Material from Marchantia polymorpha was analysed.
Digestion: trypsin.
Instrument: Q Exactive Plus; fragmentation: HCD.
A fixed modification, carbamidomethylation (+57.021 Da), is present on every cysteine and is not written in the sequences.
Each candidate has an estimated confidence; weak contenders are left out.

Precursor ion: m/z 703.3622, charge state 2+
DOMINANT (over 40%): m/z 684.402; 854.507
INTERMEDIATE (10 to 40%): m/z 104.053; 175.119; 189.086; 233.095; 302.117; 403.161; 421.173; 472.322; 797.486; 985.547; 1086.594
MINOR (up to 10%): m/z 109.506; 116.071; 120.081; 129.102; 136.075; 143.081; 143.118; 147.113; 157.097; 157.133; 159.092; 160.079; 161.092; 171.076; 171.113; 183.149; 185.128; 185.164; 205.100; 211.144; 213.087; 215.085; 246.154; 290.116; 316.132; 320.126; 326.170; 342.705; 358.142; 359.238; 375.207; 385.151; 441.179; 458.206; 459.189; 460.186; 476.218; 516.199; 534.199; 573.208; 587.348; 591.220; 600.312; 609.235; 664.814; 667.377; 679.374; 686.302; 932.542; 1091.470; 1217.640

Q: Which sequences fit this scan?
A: STMTMGIPDILAR
Certainty: 99%

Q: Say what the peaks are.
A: 175.119 [y1]; 246.154 [y2]; 359.238 [y3]; 472.322 [y4]; 587.348 [y5]; 684.402 [y6]; 342.705 [y6++]; 797.486 [y7]; 854.507 [y8]; 985.547 [y9]; 1086.594 [y10]; 1217.640 [y11]; 189.086 [b2]; 320.126 [b3]; 421.173 [b4]; 609.235 [b6]; 667.377 [y6-NH3]; 600.312 [y11-H2O++]; 171.076 [b2-H2O]; 302.117 [b3-H2O]; 403.161 [b4-H2O]; 534.199 [b5-H2O]; 591.220 [b6-H2O]; 161.092 [a2]; 143.118 [int GI-CO]; 157.133 [int LA-CO]; 171.113 [int GI]; 183.149 [int IP-CO]; 185.128 [int LA]; 205.100 [int TM-CO]; 211.144 [int IP]; 213.087 [int PD]; 215.085 [int TM-H2O]; 233.095 [int TM]; 290.116 [int TMG]; 326.170 [int IPD]; 104.053 [immonium M]

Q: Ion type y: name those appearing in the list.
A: y1, y2, y3, y4, y5, y6, y7, y8, y9, y10 and y11.

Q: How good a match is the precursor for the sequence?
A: Expected m/z 703.3625; deviation -0.5 ppm.

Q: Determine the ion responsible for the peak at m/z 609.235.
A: Identity of m/z 609.235: b6 - the first 6 residues (STMTMG), charge 1+.

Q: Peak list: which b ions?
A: b2, b3, b4 and b6.